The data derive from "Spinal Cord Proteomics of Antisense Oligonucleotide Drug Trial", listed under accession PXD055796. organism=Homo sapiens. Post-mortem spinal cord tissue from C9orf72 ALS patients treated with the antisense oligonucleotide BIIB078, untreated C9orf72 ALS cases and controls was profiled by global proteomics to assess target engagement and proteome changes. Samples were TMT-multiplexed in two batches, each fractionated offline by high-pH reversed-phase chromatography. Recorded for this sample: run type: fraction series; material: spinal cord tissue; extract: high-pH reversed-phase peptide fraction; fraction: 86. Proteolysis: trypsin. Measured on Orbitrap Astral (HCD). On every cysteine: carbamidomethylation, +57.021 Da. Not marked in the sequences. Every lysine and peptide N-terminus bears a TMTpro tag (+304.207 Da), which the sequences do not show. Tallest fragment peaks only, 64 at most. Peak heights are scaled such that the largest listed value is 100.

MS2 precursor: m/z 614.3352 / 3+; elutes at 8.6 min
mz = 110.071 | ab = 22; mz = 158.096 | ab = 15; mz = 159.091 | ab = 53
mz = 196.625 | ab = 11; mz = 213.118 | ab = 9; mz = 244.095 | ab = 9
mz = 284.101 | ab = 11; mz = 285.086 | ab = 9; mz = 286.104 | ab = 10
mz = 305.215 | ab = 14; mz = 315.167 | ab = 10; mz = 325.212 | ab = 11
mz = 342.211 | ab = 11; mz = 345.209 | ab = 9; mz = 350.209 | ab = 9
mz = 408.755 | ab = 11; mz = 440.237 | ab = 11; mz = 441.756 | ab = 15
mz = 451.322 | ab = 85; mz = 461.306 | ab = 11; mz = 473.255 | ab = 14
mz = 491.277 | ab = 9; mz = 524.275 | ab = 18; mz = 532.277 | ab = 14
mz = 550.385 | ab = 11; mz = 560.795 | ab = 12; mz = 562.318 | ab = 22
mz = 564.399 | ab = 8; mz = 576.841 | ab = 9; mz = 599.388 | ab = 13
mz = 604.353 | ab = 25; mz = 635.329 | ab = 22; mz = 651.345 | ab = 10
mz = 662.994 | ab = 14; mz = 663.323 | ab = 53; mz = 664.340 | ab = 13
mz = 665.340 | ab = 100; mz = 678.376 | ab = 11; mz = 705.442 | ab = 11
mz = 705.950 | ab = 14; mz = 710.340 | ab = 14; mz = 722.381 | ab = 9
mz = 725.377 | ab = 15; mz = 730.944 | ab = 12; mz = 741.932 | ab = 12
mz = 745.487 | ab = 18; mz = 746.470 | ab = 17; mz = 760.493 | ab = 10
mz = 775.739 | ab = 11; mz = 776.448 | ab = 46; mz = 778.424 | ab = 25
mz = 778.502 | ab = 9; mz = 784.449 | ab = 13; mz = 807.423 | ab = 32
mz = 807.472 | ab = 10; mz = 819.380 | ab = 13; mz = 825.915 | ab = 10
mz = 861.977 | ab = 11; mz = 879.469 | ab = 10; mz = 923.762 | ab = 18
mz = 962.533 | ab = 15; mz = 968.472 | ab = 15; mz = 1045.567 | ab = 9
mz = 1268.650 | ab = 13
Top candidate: SASDLTWDN[Ammonia-loss]LK 75%; another sequence or form 25%
Fragment annotation: b4 (665.34) | y1 (451.32) | imm(W) (159.09) | y4 (776.45) | b5 (778.42) | y10^2+ (725.38) | y5 (962.53) | y5-17^2+ (473.26) | intact tag (305.22) | b6 (879.47) | y6-18 (1045.57) | y2 (564.40)